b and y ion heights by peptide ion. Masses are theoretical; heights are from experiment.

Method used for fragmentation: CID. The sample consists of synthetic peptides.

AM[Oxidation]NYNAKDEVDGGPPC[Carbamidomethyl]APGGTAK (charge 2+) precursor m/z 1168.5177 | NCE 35
530.293 30 y6
601.330 5 y7
610.229 2 b5
681.266 7 b6
809.361 4 b7
828.388 2 y17++
858.414 5 y9
924.388 9 b8
955.467 38 y10
1002.460 7 y20++
1009.423 4 b20++
1012.488 14 y11
1053.431 9 b9
1059.946 7 b21++
1069.510 100 y12
1095.465 2 b22++
1132.999 7 y22++
1152.499 12 b10
1184.536 16 y13
1267.526 48 b11
1283.605 7 y14
1324.547 2 b12
1381.569 11 b13
1412.647 14 y15
1527.674 11 y16
1655.769 7 y17
1726.807 4 y18
1806.742 9 b17
1840.849 4 y19

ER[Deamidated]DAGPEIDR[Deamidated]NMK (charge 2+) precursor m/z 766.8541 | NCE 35
278.153 3 y2
287.135 5 b2
392.196 20 y3
402.162 4 b3
473.199 7 b4
502.247 7 y8++
530.221 10 b5
549.281 20 y4
566.277 6 y10++
623.790 11 y11++
664.308 86 y5
693.801 3 b12++
702.333 6 y12++
756.316 4 b7
777.392 28 y6
869.400 10 b8
906.435 3 y7
984.427 7 b9
1003.488 70 y8
1060.509 100 y9
1131.546 34 y10
1141.512 3 b10
1246.573 36 y11
1255.555 3 b11
1386.595 3 b12

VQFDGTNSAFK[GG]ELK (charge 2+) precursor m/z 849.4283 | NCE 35
260.197 2 y2
375.203 9 b3
389.239 8 y3
490.230 8 b4
547.251 10 b5
604.817 12 y10++
631.377 25 y4
648.299 6 b6
662.331 5 y11++
735.865 100 y12++
762.342 7 b7
776.376 11 b13++
778.446 25 y5
799.894 21 y13++
920.411 12 b9
936.515 33 y7
1050.558 22 y8
1151.605 13 y9
1208.627 39 y10
1309.617 10 b11
1323.654 36 y11
1438.660 8 b12
1470.722 52 y12
1551.744 1 b13

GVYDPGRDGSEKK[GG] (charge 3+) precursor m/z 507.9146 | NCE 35
157.097 3 b2
320.160 2 b3
435.187 5 b4
495.752 2 y8++
544.278 52 y9++
601.792 21 y10++
683.323 100 y11++

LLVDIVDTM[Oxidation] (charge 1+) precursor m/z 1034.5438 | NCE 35
326.244 3 b3
382.128 5 y3
441.271 27 b4
481.196 19 y4
554.355 63 b5
594.280 10 y5
653.423 76 b6
709.307 14 y6
768.450 67 b7
808.376 15 y7
869.498 100 b8
921.460 2 y8

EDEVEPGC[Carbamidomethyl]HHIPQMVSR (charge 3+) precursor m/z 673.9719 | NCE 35
245.077 1 b2
359.189 5 y6++
374.119 3 b3
415.731 1 y7++
473.188 8 b4
484.261 2 y8++
492.260 2 y4
527.201 2 b9++
552.790 3 y9++
595.730 2 b10++
602.230 5 b5
620.318 3 y5
632.806 2 y10++
652.272 9 b11++
661.316 2 y11++
700.799 2 b12++
709.843 100 y12++
717.371 14 y6
774.364 21 y13++
823.898 12 y14++
830.455 2 y7
879.882 1 b15++
888.419 7 y15++
967.514 1 y8
1104.573 1 y9

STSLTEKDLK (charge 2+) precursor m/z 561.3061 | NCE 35
260.197 46 y2
375.224 2 y3
423.750 1 y7++
467.266 16 y8++
503.319 5 y4
517.790 4 y9++
619.293 2 b6
632.361 5 y5
733.409 14 y6
747.388 2 b7
846.493 5 y7
862.415 100 b8
933.525 10 y8
975.499 9 b9

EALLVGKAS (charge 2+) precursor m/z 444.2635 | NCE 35
177.087 2 y2
201.087 5 b2
305.182 2 y3
314.171 8 b3
344.224 6 y7++
356.224 1 b7++
362.203 100 y4
391.742 14 b8++
427.255 13 b4
461.272 49 y5
526.324 16 b5
574.356 19 y6
583.345 1 b6
687.440 6 y7
711.440 3 b7
782.477 8 b8

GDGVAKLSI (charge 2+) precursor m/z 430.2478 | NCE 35
132.102 3 y1
173.056 7 b2
219.134 7 y2
230.077 2 b3
329.146 27 b4
332.218 3 y3
344.224 6 y7++
364.701 2 b8++
400.183 6 b5
401.737 9 y8++
460.313 11 y4
528.278 3 b6
531.350 100 y5
630.419 2 y6
641.362 7 b7
687.440 13 y7
728.394 11 b8

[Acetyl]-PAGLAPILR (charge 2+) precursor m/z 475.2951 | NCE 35
175.119 2 y1
211.108 9 b2
268.129 27 b3
288.203 1 y2
381.213 57 b4
452.250 54 b5
498.340 75 y4
569.377 100 y5
662.387 1 b7
682.461 12 y6
739.482 19 y7
775.471 3 b8
810.520 5 y8

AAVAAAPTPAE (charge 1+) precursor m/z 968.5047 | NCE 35
316.150 19 y3
384.224 2 b5
417.198 1 y4
455.261 23 b6
514.251 100 y5
552.314 2 b7
585.288 27 y6
653.362 37 b8
656.325 14 y7
727.362 10 y8
750.414 3 b9
821.452 44 b10
826.430 4 y9